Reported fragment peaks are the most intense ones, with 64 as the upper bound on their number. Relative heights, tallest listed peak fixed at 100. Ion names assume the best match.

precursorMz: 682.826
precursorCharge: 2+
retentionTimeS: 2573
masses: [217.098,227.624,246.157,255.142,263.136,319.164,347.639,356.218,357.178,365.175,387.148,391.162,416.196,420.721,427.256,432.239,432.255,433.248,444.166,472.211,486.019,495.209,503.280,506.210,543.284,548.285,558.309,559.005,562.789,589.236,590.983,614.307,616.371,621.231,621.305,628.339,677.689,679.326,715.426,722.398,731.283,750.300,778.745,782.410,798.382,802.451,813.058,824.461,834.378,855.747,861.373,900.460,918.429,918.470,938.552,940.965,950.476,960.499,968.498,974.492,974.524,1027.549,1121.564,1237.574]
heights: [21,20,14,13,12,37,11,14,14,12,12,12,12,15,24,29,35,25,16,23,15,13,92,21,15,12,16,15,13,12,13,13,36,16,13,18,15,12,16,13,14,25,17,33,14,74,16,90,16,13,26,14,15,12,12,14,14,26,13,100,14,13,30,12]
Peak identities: 319.16: y3 +DGK | 432.24: y4 +L | 503.28: y5 +A | 616.37: y6 +L | 802.45: y7 +W | 974.49: y9 +GD | 1121.56: y10 +F | 391.16: b4 | 900.46: y8-NH3 | 731.28: b7-H2O | 357.18: int ALDG
Peptide call: GADFGDWLALDGK, high, 99%
Mods: none
Chemical formula: C62H89N15O20
Theoretical neutral mass: 1363.6408 Da
Share of listed intensity explained: 33%
Cleavages seen: 7 of 12
Measured neutral mass: 1363.637 Da

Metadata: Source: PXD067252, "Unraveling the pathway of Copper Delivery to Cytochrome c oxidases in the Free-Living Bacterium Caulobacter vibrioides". The sample comes from Caulobacter vibrioides NA1000. Conditions of this sample: strain: NA1000; material: whole cells. The peptides come from proteins digested with trypsin. The experiment used timsTOF Pro as its mass spectrometer.